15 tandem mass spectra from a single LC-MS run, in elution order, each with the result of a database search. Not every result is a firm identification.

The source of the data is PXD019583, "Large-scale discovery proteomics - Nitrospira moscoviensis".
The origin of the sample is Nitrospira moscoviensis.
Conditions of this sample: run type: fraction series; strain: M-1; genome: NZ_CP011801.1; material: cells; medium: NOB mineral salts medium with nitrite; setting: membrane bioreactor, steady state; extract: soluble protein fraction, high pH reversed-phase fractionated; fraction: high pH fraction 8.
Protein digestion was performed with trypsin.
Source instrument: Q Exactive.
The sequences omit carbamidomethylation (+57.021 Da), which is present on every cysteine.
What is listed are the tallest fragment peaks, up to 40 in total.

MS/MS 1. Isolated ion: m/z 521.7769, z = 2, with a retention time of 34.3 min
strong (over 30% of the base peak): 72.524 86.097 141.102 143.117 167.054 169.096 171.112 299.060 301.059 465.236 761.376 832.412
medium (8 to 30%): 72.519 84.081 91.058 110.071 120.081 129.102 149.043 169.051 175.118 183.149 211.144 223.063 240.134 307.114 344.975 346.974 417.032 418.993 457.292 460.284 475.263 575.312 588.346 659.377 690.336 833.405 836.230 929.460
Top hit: IPAADDLTAR
Match confidence: 99%
Error: -6.0 ppm; Bonds covered: 7 of 9
Peak labels:
immonium L/I: 86.097
y9^2: 465.236
y8: 832.412
y7: 761.376
y1: 175.118
y6: 690.336
y5: 575.312
a2: 183.149
y4: 460.284
int. PAA: 240.134
y9: 929.460
b2: 211.144

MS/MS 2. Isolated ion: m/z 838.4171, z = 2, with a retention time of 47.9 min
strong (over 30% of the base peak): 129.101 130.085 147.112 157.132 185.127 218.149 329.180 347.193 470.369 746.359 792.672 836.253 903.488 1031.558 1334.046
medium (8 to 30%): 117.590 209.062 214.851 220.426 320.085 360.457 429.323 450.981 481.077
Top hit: ALTDDEKSDLGAIEAK
Match confidence: 90%
Error: -6.9 ppm; Bonds covered: 6 of 15
Peak labels:
y1-H2O: 129.101
y2: 218.149
a2: 157.132
y1-NH3: 130.085
y3-H2O: 329.180
y1: 147.112
b2: 185.127
y9: 903.488
y10: 1031.558
y3: 347.193
y14^2: 746.359

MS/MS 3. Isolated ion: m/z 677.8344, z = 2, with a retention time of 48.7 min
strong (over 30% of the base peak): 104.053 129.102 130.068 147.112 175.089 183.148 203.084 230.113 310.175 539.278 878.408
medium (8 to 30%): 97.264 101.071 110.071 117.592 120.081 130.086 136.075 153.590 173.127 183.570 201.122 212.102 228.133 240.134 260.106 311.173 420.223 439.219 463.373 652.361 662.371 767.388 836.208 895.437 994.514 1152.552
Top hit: MAGTVQDLTQYK
Match confidence: 99%
Error: -4.1 ppm; Bonds covered: 9 of 11
Peak labels:
a2: 175.089
immonium M: 104.053
b2: 203.084
y4: 539.278
y1-H2O: 129.102
y2: 310.175
y1: 147.112
int. TQ: 230.113
y7-NH3: 878.408
y7: 895.437
y1-NH3: 130.086
int. TQ-H2O: 212.102
y8: 994.514
y3-H2O: 420.223
y6: 767.388
y5: 652.361
b3: 260.106
int. VQ: 228.133
immonium Y: 136.075
int. TV-CO: 173.127
y7-H2O^2: 439.219
immonium Q: 101.071
int. TV: 201.122

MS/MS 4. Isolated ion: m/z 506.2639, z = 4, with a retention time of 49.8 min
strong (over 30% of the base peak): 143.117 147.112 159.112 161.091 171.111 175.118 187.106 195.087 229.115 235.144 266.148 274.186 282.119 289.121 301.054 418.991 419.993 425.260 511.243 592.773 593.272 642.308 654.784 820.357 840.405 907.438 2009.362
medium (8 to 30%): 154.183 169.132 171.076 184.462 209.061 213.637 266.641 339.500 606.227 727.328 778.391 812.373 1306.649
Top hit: VAVSPVSVVYNEDTHHLR
Match confidence: 90%
Error: -3.2 ppm; Bonds covered: 8 of 17
Peak labels:
y1: 175.118
a2: 143.117
y3: 425.260
b2: 171.111
y8^2: 511.243
y7: 907.438
y9^2: 592.773
y10^2: 642.308
y6: 778.391

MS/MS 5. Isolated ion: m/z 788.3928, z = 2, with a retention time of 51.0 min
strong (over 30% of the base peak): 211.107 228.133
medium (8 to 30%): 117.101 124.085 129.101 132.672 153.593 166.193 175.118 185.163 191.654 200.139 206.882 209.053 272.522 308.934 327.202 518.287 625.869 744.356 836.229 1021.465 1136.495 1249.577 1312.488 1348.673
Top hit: VQVIDAMWDNKEK
Match confidence: 90%
Error: -3.3 ppm; Bonds covered: 5 of 12
Peak labels:
b2: 228.133
b2-NH3: 211.107
b3: 327.202
y10: 1249.577
y9: 1136.495
y1-H2O: 129.101
y4: 518.287
y8: 1021.465
a2: 200.139

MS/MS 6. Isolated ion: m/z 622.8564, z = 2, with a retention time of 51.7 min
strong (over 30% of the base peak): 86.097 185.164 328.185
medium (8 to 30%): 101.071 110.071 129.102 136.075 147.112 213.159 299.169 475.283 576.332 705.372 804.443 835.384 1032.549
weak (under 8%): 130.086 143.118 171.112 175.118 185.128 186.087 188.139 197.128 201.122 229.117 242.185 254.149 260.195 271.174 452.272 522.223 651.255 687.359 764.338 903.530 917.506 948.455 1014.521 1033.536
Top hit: IVDLVETGGTLK
Match confidence: 99%
Error: -3.3 ppm; Bonds covered: 8 of 11
Peak labels:
immonium L/I: 86.097
a2: 185.164
b3: 328.185
b2: 213.159
y10: 1032.549
y1-H2O: 129.102
y7: 705.372
y6: 576.332
y8: 804.443
y1: 147.112
y5: 475.283
int. DL: 229.117
y1-NH3: 130.086
int. DL-CO: 201.122
y7-H2O: 687.359
y2: 260.195
y2-H2O: 242.185

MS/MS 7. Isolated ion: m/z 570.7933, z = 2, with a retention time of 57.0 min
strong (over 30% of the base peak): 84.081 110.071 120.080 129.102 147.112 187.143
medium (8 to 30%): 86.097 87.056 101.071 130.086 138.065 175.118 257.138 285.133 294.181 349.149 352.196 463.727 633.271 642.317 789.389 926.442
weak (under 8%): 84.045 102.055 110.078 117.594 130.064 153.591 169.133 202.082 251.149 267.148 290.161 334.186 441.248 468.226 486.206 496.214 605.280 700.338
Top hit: TLHFSNFFK
Match confidence: 99%
Error: -3.8 ppm; Bonds covered: 6 of 8
Peak labels:
immonium H: 110.071
immonium F: 120.080
a2: 187.143
y1: 147.112
y1-H2O: 129.102
immonium K-NH3: 84.081
y7^2: 463.727
y1-NH3: 130.086
y2: 294.181
int. HF: 285.133
immonium L/I: 86.097
y6: 789.389
b3: 352.196
int. FSN: 349.149
int. HF-CO: 257.138
y5: 642.317
y7: 926.442
immonium N: 87.056
int. HFSN: 486.206
b3-H2O: 334.186
int. FSNF: 496.214
int. LH: 251.149
b6: 700.338
int. SN: 202.082
y3: 441.248

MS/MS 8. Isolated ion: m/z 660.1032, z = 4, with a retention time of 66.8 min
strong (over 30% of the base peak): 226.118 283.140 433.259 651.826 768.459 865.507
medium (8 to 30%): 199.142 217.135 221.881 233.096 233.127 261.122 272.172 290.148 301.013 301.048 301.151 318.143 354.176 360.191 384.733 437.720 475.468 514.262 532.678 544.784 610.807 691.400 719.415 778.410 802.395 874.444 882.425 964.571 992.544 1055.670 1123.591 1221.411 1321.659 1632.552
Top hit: MLGLHGHQLTMTPQGAVPPTGPLGVK
Match confidence: 60%
Peak labels:
y9: 865.507
y9^2: 433.259
y8: 768.459
int. PQG: 283.140
b12-H2O^2: 651.826
int. PQ: 226.118
y8^2: 384.733
int. PQGA: 354.176
b10^2: 544.784
y10: 964.571
a2: 217.135
b8^2: 437.720
int. TM: 233.096

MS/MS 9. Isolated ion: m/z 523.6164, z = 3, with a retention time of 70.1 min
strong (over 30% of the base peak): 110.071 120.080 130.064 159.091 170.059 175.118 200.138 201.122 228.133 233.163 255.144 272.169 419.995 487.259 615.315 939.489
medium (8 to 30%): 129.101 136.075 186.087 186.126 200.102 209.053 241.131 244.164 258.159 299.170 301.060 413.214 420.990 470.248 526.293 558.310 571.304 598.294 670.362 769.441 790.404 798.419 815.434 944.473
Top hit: NLGQIVESLQSQPR
Match confidence: 99%
Error: -2.8 ppm; Bonds covered: 9 of 13
Peak labels:
y5: 615.315
y4: 487.259
a2: 200.138
y2: 272.169
y1: 175.118
y2-NH3: 255.144
b2: 228.133
b4: 413.214
int. LGQ: 299.170
y8: 944.473
y7: 815.434
y5-NH3: 598.294
b5: 526.293

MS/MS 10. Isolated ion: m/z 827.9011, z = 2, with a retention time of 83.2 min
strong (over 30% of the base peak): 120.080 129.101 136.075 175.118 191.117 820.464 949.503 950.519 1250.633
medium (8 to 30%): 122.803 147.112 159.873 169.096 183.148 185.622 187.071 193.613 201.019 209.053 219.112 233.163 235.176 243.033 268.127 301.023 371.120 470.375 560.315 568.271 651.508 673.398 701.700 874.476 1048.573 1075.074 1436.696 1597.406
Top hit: AFGESDVEFLSQVAR
Match confidence: 99%
Error: -7.4 ppm; Bonds covered: 8 of 14
Peak labels:
immonium F: 120.080
a2: 191.117
y11: 1250.633
y7: 820.464
y8: 949.503
y1: 175.118
y9: 1048.573
int. GE: 187.071
b2: 219.112
y6: 673.398
y5: 560.315
y13: 1436.696

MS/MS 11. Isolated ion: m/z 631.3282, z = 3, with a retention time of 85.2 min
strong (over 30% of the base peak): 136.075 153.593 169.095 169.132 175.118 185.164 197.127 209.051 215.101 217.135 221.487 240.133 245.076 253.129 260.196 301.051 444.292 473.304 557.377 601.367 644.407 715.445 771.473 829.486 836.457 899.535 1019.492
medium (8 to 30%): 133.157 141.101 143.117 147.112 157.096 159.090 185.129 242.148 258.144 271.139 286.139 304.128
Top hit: VDAYGTVDELNASIGIVR
Match confidence: 90%
Error: -3.1 ppm; Bonds covered: 8 of 17
Peak labels:
y4: 444.292
b2: 215.101
immonium Y: 136.075
y1: 175.118
y8: 829.486
y6: 644.407
y7: 715.445
y5: 557.377
a3: 258.144
b3: 286.139

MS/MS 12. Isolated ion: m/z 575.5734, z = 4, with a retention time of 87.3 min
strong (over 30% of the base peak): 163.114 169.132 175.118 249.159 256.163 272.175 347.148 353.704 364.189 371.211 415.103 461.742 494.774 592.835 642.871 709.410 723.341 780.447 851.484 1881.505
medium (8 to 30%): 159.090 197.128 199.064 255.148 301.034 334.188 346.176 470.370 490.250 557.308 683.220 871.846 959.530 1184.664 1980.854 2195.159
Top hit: WLAALFSGAVVPVHAAGLVAGHR
Match confidence: 90%
Error: -4.5 ppm; Bonds covered: 7 of 22
Peak labels:
y12^2: 592.835
y1: 175.118
y9: 851.484
y8: 780.447
y10^2: 494.774
a2: 272.175
b3: 371.211
y7: 709.410
int. LAA: 256.163
immonium W: 159.090
y12: 1184.664
int. PVH: 334.188

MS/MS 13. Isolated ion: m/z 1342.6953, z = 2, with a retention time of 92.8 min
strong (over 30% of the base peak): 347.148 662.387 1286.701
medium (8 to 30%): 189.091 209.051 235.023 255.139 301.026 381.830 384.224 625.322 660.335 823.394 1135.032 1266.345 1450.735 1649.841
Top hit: AIQAFEYLVAEYPGNEKVPAALYK
Match confidence: 90%
Error: -5.1 ppm; Bonds covered: 6 of 23
Peak labels:
y6: 662.387
y12: 1286.701
b4: 384.224
b7: 823.394
b6: 660.335
y15: 1649.841

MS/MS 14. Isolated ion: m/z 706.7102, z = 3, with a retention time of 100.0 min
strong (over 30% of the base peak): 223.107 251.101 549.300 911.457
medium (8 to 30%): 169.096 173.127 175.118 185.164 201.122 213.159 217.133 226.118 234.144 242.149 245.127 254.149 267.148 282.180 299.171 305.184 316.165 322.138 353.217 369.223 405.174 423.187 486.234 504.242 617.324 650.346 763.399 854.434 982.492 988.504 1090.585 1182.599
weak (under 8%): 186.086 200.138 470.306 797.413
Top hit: FFPALALMHGFSVTEVPVR
Match confidence: 60%
Peak labels:
y1: 175.118
a2: 267.148
y10: 1090.585
y14-NH3^2: 763.399
y4: 470.306

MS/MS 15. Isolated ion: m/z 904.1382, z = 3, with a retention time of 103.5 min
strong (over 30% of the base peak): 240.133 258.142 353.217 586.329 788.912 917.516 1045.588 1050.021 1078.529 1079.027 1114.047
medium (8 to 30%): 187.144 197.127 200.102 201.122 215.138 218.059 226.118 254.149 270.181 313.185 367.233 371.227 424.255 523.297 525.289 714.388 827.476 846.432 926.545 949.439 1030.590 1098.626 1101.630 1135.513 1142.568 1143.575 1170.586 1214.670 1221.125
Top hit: IGVTLAGPYFDTMIADYLLNPNRR
Match confidence: 90%
Error: -0.8 ppm; Bonds covered: 8 of 23
Peak labels:
y18^2+i: 1079.027
y13^2: 788.912
y19^2: 1114.047
y18^2: 1078.529
b4-H2O: 353.217
y8: 1045.588
y17^2: 1050.021
int. GVT-H2O: 240.133
int. GVT: 258.142
y8^2: 523.297
int. TL-CO: 187.144
int. TL: 215.138
int. AGP: 226.118
b4: 371.227
y21^2: 1221.125
y20^2: 1170.586
y14^2: 846.432
int. TL-H2O: 197.127
y4-NH3: 525.289
int. VT: 201.122
b3: 270.181
y9-NH3: 1143.575